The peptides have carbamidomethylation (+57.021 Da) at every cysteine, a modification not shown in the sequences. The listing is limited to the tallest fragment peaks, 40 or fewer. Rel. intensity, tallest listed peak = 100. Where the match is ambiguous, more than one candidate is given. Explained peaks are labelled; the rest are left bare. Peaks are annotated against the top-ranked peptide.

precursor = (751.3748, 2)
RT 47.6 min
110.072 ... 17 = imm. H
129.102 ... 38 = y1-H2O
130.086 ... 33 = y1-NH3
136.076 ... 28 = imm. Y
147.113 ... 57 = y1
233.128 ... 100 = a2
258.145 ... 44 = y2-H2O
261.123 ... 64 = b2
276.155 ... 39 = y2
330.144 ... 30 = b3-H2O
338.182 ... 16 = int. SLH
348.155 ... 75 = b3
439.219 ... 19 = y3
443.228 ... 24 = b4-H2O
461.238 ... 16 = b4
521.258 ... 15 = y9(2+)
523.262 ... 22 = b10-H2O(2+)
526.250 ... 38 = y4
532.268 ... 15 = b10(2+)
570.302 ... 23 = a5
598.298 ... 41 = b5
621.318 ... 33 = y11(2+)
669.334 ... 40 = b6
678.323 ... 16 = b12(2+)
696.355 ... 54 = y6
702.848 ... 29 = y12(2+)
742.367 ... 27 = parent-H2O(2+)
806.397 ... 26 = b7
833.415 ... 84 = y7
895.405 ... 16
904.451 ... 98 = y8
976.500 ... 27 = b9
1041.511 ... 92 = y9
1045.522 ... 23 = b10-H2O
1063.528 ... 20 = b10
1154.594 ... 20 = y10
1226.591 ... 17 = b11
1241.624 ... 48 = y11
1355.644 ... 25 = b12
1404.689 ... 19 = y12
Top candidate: PYSLHAHGLSYEK
Confidence: 99%
Next best: none close
Molecular formula: C69H100N18O20 | Calculated mass: 1500.7361 Da | Precursor error: -0.7 ppm | Cleavages seen: 11 of 12 | Protein: Coagulation factor V (F5, P12259) | Species: Homo sapiens | Observed mass: 1500.735 Da

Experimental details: The sample under study is from Homo sapiens. Sample conditions: extract: depleted plasma, basic reversed-phase peptide fraction; fraction: 2. Proteins were proteolysed with trypsin. Fragmentation was carried out by HCD.